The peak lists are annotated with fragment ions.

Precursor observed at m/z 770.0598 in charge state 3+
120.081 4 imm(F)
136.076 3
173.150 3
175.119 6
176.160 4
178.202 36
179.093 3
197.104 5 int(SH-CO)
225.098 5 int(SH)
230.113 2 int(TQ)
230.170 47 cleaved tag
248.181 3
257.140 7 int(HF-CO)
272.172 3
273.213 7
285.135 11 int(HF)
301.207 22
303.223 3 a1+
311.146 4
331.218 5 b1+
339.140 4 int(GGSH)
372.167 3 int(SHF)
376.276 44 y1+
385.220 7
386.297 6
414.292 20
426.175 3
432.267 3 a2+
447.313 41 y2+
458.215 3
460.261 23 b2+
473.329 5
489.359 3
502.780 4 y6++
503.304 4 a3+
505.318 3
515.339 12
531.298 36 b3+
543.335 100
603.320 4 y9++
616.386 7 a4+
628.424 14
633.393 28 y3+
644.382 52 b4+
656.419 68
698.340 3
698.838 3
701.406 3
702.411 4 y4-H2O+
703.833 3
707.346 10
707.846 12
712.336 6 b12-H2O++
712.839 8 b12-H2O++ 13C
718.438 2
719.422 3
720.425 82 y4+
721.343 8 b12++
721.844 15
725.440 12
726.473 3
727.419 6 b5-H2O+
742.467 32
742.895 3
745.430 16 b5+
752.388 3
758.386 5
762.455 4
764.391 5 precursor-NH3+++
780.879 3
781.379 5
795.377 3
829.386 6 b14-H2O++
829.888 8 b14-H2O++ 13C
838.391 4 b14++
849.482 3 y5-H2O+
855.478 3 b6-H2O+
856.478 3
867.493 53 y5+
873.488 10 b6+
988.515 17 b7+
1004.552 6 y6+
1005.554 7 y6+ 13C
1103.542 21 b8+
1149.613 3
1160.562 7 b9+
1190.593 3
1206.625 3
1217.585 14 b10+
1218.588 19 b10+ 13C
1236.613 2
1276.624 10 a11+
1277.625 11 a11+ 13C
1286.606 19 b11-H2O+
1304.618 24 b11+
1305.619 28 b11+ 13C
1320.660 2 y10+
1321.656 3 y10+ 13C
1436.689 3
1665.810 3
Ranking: {"(tmt)-TEAITQDN(deam)GGSHFSWAK(tmt)": "99%"}
Mods: a TMT 6/10/11-plex tag on the N-terminus, deamidation on N8 and a TMT 6/10/11-plex tag on K17 | Chemical formula: C96[13C]8H156N24[15N]2O33 | Mass error: +1.7 ppm | Intensity explained: 61% | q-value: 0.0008 | From protein: Probable D-lactate dehydrogenase, mitochondrial (Ldhd, Q7TNG8) | Position in protein: 319-335 | Organism: Mus musculus

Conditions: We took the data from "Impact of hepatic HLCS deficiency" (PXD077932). Species of origin: Mus musculus. Digestion was done with trypsin. Instrument and fragmentation method: Orbitrap Fusion Lumos, HCD.